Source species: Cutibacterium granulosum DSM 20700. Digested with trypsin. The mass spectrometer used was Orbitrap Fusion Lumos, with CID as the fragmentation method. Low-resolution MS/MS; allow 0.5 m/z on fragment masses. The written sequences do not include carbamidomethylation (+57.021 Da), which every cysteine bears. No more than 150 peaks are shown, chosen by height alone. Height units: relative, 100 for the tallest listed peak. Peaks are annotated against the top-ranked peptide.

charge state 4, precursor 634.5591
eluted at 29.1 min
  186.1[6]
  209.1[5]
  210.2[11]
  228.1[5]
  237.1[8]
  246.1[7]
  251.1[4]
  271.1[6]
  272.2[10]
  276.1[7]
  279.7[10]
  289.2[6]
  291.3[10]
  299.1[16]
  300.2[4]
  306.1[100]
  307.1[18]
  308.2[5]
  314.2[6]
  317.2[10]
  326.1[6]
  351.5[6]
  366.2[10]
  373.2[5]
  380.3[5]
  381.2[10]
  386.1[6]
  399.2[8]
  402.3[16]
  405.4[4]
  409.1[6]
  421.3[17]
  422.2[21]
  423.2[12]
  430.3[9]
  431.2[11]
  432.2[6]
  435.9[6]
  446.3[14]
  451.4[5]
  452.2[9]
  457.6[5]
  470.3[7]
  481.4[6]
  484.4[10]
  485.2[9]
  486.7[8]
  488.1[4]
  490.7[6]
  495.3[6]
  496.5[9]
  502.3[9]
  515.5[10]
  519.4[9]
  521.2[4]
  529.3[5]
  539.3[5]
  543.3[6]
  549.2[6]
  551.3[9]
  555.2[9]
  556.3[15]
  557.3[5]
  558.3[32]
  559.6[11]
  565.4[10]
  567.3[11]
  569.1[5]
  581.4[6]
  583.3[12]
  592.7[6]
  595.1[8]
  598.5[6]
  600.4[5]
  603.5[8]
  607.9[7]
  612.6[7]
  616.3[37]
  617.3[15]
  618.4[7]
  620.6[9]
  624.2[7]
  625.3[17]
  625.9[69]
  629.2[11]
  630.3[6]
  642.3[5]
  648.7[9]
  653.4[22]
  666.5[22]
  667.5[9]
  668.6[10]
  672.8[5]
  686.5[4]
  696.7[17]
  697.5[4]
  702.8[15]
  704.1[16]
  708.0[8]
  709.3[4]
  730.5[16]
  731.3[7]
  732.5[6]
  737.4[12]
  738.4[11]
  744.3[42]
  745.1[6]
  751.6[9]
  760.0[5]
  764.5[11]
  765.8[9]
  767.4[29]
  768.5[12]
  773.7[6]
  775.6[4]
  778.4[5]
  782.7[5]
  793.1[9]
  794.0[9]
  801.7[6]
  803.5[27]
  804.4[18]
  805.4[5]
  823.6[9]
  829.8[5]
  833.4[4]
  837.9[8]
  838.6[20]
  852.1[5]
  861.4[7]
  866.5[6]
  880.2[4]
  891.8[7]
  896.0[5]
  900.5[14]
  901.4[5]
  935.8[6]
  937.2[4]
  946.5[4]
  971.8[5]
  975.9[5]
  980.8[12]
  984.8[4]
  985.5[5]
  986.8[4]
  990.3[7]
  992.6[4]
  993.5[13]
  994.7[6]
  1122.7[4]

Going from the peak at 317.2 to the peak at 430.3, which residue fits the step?
A residue mass of 113.1, that of leucine or isoleucine (L/I), matches the observed gap of 113.1.

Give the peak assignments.
y2 at 306.1, y3 at 421.3, y4 at 558.3, y4^2 at 279.7, y6 at 730.5, y7 at 861.4, y11^2 at 653.4, y12^2 at 704.1, b4 at 317.2, b5 at 430.3, b6 at 567.3, b7 at 666.5, b11 at 992.6, b12^2 at 565.4, b13^2 at 616.3, b22^3 at 744.3, a5 at 402.3, b7+i at 667.5, y6+i at 731.3

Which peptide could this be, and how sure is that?
ASSAIHVAPTGHTTTIEMTAHDMR - 99%

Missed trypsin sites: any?
No.